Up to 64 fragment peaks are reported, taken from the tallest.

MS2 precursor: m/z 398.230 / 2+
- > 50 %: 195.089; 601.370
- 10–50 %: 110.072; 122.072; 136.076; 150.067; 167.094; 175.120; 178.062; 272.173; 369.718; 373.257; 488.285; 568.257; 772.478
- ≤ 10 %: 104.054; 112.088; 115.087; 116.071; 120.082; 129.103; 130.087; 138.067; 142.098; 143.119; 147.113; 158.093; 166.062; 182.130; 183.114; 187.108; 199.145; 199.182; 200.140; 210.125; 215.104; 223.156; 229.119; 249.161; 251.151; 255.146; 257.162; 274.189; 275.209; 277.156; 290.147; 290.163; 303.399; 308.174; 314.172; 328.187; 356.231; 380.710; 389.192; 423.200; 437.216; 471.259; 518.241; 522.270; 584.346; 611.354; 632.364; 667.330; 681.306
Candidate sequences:
1. GHIDVVR [99%]
Elemental formula: C34H58N12O10
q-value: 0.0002
Source protein: Mitochondrial transcription factor A, isoform B (TFAM, Q86BR8)
Protein positions: 257-263
Cleavage: one end was not made by the enzyme
Order not fixed by the main ion series: none
Marked peaks: b2 195.089, y5 601.370, y4 488.285, a2 167.094, y1 175.120, y3 373.257, imm. H 110.072, y6^2 369.718, y2-NH3 257.162, y1-NH3 158.093, b3 308.174, HI-CO internal 223.156, IDV internal 328.187, b4 423.200, imm. R-NH3 112.088, y2 274.189, y4-NH3 471.259, HI internal 251.151, DV internal 215.104, y5-NH3 584.346, y3-NH3 356.231, b5 522.270, b3-H2O 290.163, DV-CO internal 187.108, ID internal 229.119, VV internal 199.145, DVV internal 314.172

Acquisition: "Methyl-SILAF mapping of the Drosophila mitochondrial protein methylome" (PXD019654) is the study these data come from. The sample was obtained from Drosophila melanogaster. Proteolysis was carried out with trypsin. The fragments were produced by HCD.